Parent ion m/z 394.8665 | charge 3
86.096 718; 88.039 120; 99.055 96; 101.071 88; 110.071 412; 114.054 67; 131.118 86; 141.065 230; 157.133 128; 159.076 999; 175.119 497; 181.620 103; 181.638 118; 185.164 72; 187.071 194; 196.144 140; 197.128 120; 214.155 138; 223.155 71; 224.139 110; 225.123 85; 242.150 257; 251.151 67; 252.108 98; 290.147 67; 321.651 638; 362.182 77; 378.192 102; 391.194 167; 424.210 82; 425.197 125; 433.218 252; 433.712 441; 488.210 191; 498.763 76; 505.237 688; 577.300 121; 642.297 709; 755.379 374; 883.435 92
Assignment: DAIQLHNTDR (99%)
Chemical formula: C48H79N17O18; Theoretical neutral mass: 1181.5789 Da; Mass error: -1.0 ppm; Matched intensity: 81%; Bonds covered: 8 of 9; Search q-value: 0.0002; Precursor neutral mass: 1181.578 Da
Fragment assignments:
175.12,y1
290.15,y2
391.19,y3
505.24,y4
642.30,y5
321.65,y5 2+
755.38,y6
378.19,y6 2+
883.44,y7
498.76,y8 2+
187.07,b2
488.21,y4-NH3
433.22,y7-H2O 2+
433.71,y7-NH3 2+
88.04,a1
159.08,a2
214.16,IQ-CO internal
223.16,LH-CO internal
242.15,IQ internal
251.15,LH internal
252.11,HN internal
86.10,imm. L/I
101.07,imm. Q
110.07,imm. H

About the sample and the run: Sample origin: Arabidopsis thaliana. The study asks how light and the E3 ligase COP1 control intron retention and nuclear detainment of intron-retained transcripts through the spliceosome during Arabidopsis seedling photomorphogenesis. For this proteomics part, tagged dominant cop1-6 suppressor proteins (DCS1–DCS6) were immunoprecipitated from overexpression lines, and co-purified proteins were identified to define the DCS interactomes and their links to the spliceosome. The protein sample was treated with trypsin for digestion. The measurements used Orbitrap Fusion as the mass spectrometer and HCD for fragmentation.